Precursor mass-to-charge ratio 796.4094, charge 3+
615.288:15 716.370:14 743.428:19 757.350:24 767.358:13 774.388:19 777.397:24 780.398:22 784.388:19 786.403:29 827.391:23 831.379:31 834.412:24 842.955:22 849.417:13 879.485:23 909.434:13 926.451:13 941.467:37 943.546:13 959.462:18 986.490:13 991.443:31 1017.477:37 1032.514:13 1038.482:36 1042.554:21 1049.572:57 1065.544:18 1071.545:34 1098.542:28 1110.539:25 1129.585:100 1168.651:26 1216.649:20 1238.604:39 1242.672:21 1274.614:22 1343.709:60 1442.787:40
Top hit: ASMEQGVLEVTIGLKDENQPTK 90%
Calculated mass: 2386.2050 Da; Precursor mass error: +0.6 ppm; Explained intensity: 42%; Bonds covered: 10 of 21; Source protein: Heat shock protein HSP29 (BN1205_083360, B9PTP1); Residues: 245-266; Taxon: Toxoplasma gondii; Measured neutral mass: 2386.206 Da
Assignments: 1129.585 = y(10)+; 1343.709 = y(12)+; 1049.572 = y(19)++; 1442.787 = y(13)+; 941.467 = y(8)-H2O+; 831.379 = y(7)+; 786.403 = y(14)++; 777.397 = y(14)-H2O++; 842.955 = y(15)++; 1242.672 = y(11)+; 959.462 = y(8)+; 716.370 = y(6)+

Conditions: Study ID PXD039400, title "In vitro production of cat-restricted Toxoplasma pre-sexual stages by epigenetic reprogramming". The study covers Homo sapiens and Toxoplasma gondii RH. Experimental condition: strain: RH AP2XII-1 mAID / AP2XI-2 mAID; material: infected human foreskin fibroblast cells; genotype: AP2XII-1 and AP2XI-2 conditional double knockdown (auxin-inducible degron); treatment: indole-3-acetic acid (AP2 depletion); time: 48 h; medium: DMEM with 10% fetal bovine serum. The proteins had been digested by trypsin. What were the spectra measured on? Q Exactive HF.